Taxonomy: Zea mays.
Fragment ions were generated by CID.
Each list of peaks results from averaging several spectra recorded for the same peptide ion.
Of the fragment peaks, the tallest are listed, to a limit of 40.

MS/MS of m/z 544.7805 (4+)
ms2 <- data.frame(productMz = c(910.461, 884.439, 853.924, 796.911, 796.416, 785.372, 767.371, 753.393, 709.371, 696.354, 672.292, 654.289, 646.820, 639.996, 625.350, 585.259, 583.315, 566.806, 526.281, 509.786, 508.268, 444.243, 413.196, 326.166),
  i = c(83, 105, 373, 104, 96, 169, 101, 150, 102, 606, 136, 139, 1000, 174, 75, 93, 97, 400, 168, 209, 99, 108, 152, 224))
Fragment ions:
* 509.79 = y9(2+)
* 566.81 = y10(2+)
* 646.82 = y11(2+)
* 696.35 = y12(2+)
* 796.42 = y14(2+)
* 853.92 = y15(2+)
* 910.46 = y16(2+)
* 585.26 = b6
* 672.29 = b7
* 785.37 = b8
* 884.44 = b9
* 583.32 = y5-NH3
* 767.37 = b8-H2O
* 326.17 = PLD internal
* 413.20 = PLDS internal
* 526.28 = PLDSL internal
* 625.35 = PLDSLV internal
* 796.91 = y14(2+) isotope
Leading candidate: AGMPLDSLVC(+57.02)NAAIYRPTAR
Estimated confidence: good, 90%
PTMs: carbamidomethylation on C10
Theoretical neutral mass: 2175.0929 Da
Intensity explained: 84%
Order not shown by the fragments: A1-P4, A12-R20